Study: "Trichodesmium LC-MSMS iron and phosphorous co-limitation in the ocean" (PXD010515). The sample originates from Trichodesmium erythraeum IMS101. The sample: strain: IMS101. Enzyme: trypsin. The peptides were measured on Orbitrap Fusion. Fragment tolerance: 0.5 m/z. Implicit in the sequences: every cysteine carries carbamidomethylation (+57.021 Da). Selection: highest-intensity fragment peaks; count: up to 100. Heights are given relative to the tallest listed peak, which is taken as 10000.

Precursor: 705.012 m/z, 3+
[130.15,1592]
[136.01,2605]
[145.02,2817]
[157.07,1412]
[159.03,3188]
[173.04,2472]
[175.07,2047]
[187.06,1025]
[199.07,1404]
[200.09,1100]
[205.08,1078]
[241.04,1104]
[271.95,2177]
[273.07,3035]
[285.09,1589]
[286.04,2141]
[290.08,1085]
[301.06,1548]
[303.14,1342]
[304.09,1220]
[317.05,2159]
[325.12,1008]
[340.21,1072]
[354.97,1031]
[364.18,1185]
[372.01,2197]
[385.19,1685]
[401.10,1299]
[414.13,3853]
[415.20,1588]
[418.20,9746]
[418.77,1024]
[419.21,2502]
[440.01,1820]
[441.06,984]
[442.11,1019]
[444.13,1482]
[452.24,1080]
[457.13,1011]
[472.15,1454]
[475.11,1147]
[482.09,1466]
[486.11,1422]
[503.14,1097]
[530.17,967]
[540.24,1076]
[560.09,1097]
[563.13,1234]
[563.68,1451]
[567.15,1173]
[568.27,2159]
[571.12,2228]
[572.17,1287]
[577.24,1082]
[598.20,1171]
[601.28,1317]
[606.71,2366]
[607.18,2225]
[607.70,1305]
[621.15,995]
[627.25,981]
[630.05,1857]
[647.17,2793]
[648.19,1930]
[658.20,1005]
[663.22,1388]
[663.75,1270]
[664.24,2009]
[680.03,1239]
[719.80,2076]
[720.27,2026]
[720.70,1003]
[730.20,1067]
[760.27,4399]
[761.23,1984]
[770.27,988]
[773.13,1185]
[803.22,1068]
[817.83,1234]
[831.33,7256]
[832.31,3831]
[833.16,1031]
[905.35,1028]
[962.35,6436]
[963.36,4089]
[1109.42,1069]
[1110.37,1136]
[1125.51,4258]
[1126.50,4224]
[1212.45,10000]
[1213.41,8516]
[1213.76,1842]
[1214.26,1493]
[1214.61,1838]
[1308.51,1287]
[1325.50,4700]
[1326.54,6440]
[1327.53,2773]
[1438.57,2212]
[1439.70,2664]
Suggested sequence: ATMANWLLSYMAINDKRD 99%
Formula: C92H145N25O28S2
Explained intensity: 45%
Protein: DUF1823 domain-containing protein (Tery_2882, Q110M0)
Protein positions: 107-124
Species: Trichodesmium erythraeum
Observed mass: 2112.014 Da
Order taken from the database: A1-T2, A4-W6, N14-D15, R17-D18
Peak annotations: 290.08 y2, 418.20 y3, 647.17 y5, 760.27 y6, 831.33 y7, 962.35 y8, 1125.51 y9, 563.68 y9++, 1212.45 y10, 606.71 y10++, 1325.50 y11, 663.22 y11++, 1438.57 y12, 719.80 y12++, 905.35 y15++, 173.04 b2, 401.10 y3-NH3, 286.04 b3-H2O, 658.20 b6-NH3, 770.27 b7-H2O, 145.02 a2, 136.01 immonium Y, 159.03 immonium W, 761.23 y6 iso1, 832.31 y7 iso1, 963.36 y8 iso1, 1213.41 y10 iso1